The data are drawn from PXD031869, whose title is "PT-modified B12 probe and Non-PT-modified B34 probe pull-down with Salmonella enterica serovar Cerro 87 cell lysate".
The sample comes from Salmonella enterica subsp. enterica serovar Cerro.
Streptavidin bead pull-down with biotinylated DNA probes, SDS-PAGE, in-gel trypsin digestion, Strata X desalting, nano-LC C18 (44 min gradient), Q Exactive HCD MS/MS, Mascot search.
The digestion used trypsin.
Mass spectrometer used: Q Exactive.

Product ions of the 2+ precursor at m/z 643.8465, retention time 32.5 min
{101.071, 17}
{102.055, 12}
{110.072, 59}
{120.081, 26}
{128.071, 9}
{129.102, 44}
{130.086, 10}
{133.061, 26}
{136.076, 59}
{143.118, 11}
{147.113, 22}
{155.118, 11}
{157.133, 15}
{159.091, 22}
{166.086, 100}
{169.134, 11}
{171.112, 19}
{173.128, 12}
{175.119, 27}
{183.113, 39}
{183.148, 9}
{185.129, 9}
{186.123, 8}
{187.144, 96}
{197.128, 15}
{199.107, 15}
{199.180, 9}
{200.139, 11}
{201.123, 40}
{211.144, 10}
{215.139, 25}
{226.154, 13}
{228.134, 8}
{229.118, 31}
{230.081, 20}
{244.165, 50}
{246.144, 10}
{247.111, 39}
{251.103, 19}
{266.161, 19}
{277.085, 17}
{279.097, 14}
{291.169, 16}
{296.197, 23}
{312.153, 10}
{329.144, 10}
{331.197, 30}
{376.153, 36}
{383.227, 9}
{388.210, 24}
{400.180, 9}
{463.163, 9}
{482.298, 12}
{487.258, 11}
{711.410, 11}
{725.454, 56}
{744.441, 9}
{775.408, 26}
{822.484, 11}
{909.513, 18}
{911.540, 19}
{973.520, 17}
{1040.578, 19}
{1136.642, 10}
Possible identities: {"VM[Oxidation]EWPVVVSPK": "very high"}
Mods: oxidation on M2; Chemical formula: C60H95N13O16S; Monoisotopic mass: 1285.6740 Da; Error: +3.4 ppm; Explained intensity: 33%; Bond coverage: 6 of 10; Precursor neutral mass: 1285.678 Da; Stretches of unproven order: V1-M2, P5-V8
Fragment matches: [(102.055, "imm. E"), (129.102, "y1-H2O"), (130.086, "y1-NH3"), (147.113, "y1"), (159.091, "imm. W"), (183.113, "b2-CH4SO"), (226.154, "y2-H2O"), (244.165, "y2"), (247.111, "b2"), (296.197, "internal-PVV"), (312.153, "b3-CH4SO"), (331.197, "y3"), (376.153, "b3"), (383.227, "internal-VVSP"), (463.163, "internal-M[Oxidation]EW"), (482.298, "internal-PVVVS"), (725.454, "y7"), (911.540, "y8"), (1040.578, "y9")]